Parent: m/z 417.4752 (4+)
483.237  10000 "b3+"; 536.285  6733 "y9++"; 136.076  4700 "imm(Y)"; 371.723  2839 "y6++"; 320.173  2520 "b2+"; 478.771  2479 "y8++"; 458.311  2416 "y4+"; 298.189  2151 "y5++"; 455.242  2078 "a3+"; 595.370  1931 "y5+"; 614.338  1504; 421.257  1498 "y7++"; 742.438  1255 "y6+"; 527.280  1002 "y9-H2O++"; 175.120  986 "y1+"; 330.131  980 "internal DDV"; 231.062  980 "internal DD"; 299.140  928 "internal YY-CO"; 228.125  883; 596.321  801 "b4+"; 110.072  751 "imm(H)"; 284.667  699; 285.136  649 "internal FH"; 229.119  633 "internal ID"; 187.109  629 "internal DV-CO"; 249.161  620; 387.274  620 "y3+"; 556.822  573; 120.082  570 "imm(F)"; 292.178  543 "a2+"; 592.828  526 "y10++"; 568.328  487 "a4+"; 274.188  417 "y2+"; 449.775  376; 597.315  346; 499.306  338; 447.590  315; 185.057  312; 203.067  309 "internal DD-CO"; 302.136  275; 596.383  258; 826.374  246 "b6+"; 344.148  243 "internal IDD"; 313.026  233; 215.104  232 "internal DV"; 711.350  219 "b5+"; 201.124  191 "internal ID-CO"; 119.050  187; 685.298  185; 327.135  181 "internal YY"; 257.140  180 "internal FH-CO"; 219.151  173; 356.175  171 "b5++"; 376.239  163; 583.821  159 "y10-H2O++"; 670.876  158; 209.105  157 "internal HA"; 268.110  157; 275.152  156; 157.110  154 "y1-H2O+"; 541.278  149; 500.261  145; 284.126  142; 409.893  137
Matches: {"RYYIDDVFHALVR": 0.99}
Elemental formula: C78H115N21O20
Mass error: +5.4 ppm
Organism: Homo sapiens
Measured neutral mass: 1665.872 Da

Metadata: The sample was sourced from Homo sapiens. Acquired with HCD fragmentation.